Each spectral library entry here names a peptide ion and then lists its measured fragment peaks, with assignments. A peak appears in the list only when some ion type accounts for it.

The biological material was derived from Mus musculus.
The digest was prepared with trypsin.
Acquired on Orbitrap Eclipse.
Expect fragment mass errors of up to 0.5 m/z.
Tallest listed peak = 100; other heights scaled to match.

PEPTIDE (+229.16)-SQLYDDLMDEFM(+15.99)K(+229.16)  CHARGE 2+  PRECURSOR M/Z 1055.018
289.2 22 a(1)
317.2 46 b(1)
376.3 46 y(1)
377.3 5 y(1) M+1
417.3 25 a(2)
427.3 11 b(2)-H2O
445.2 82 b(2)
446.3 10 b(2) M+1
530.4 33 a(3)
558.4 47 b(3)
559.4 5 b(3) M+1
693.5 17 a(4)
721.4 26 b(4)
799.4 5 y(4)
836.4 50 b(5)
837.4 9 b(5) M+1
933.5 6 b(6)-H2O
951.5 100 b(6)
1064.5 29 b(7)
1065.5 5 b(7) M+1
1195.6 12 b(8)
1310.6 44 b(9)
1311.5 9 b(9) M+1
Reliability: 95%

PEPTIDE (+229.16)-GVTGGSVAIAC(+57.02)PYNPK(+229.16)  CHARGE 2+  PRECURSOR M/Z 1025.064
259.2 5 a(1)
287.2 35 b(1)
358.3 42 a(2)
376.3 43 y(1)
386.3 31 b(2)
459.2 5 a(3)
473.3 100 y(2)
474.3 41 y(2) M+1
487.4 20 b(3)
544.4 12 b(4)
587.3 16 y(3)
588.4 8 y(3) M+1
601.4 15 b(5)
660.5 23 a(6)
670.3 7 b(6)-H2O
688.3 43 b(6)
759.5 19 a(7)
769.3 7 b(7)-H2O
787.4 45 b(7)
830.5 9 y(5)-NH3 or a(8)
847.4 13 y(5)
848.5 8 y(5) M+1
858.5 69 b(8)
943.5 7 a(9)
971.6 24 b(9)
972.6 16 b(9) M+1
1007.5 6 y(6)
1042.6 16 b(10)
1202.6 12 b(11)
Reliability: 99%